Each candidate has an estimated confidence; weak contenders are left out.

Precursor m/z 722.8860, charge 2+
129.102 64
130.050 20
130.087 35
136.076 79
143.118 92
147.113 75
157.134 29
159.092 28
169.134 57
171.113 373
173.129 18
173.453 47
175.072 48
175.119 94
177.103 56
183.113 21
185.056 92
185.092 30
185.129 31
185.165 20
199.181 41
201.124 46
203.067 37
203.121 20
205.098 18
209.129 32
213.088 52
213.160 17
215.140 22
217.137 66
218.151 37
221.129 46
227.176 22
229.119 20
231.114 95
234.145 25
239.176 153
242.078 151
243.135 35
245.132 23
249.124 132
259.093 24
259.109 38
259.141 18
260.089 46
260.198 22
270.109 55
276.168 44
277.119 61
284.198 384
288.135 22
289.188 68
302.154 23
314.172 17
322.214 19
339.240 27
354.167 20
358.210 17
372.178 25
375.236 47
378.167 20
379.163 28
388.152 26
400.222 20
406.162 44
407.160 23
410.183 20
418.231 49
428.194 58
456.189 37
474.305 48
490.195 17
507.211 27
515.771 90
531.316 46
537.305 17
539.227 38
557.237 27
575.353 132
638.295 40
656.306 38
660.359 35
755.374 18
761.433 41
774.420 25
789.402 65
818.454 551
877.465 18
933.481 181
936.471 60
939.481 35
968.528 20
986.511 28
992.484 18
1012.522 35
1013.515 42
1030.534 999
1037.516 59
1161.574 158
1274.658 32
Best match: VAIMPDGWTVVTR
Match confidence: near certain, 99%
Competing matches: -
Modified residues: none
Formula: C65H105N17O18S
Monoisotopic mass: 1443.7544 Da
Explained intensity: 59%
Bond coverage: 11 of 12
Source protein: Methionine aminopeptidase (map, D5RBQ2)
Order not shown by the fragments: V1-A2
Ions assigned:
175.119  y1
276.168  y2
375.236  y3
474.305  y4
575.353  y5
761.433  y6
818.454  y7
933.481  y8
1030.534  y9
515.771  y9++
1161.574  y10
1274.658  y11
171.113  b2
284.198  b3
259.141  y2-NH3
358.210  y3-NH3
1012.522  y9-H2O
1013.515  y9-NH3
143.118  a2
157.134  internal AI-CO
173.129  internal TV-CO
183.113  internal TV-H2O
185.092  internal PD-CO
185.129  internal AI
201.124  internal TV
213.088  internal PD
217.137  internal IM-CO
245.132  internal IM
270.109  internal PDG
288.135  internal WT
456.189  internal PDGW
557.237  internal PDGWT
656.306  internal PDGWTV
159.092  imm. W
Further peaks fit a co-eluting peptide: DSGFTFEELEAAK, charge 2, m/z 722.34; its peaks: y1 147.113, b2 203.067, y2 218.151, b3 260.089, y3 289.188, b4 407.160, y4 418.231, y5 531.316, y6 660.359, y7 789.402, y8 936.471, y9 1037.516

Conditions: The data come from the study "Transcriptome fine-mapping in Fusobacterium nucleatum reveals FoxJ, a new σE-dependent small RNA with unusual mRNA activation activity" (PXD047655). Sample species: Fusobacterium nucleatum subsp. nucleatum ATCC 23726. Sample conditions: strain: ATCC 23726; material: cells; genome: NZ_CP028109.1. Protease: trypsin. Instrument: Orbitrap Fusion, HCD.